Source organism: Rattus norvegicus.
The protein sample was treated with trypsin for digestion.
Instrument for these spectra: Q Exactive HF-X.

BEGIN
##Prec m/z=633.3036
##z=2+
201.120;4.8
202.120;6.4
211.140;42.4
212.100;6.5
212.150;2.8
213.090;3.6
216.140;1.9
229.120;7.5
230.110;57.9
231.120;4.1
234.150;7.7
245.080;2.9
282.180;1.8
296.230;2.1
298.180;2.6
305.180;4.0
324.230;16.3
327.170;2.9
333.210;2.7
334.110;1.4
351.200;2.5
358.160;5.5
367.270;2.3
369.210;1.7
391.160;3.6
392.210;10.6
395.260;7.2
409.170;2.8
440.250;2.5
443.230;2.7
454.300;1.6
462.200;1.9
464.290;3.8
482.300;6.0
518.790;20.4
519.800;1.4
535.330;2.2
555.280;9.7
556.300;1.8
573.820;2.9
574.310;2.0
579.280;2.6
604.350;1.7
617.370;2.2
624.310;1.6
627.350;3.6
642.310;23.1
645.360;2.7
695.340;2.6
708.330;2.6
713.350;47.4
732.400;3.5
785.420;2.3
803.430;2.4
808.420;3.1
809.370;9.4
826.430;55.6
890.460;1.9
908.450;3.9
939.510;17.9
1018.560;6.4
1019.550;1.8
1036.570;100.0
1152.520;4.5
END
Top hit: IDEVTEMDSVK (75%)
Measured neutral mass: 1264.593 Da
Peak labels: 333.210 is y3 | 579.280 is y5 | 708.330 is y6 | 809.370 is y7 | 908.450 is y8 | 1152.520 is y10 | 229.120 is b2 | 358.160 is b3 | 201.120 is a2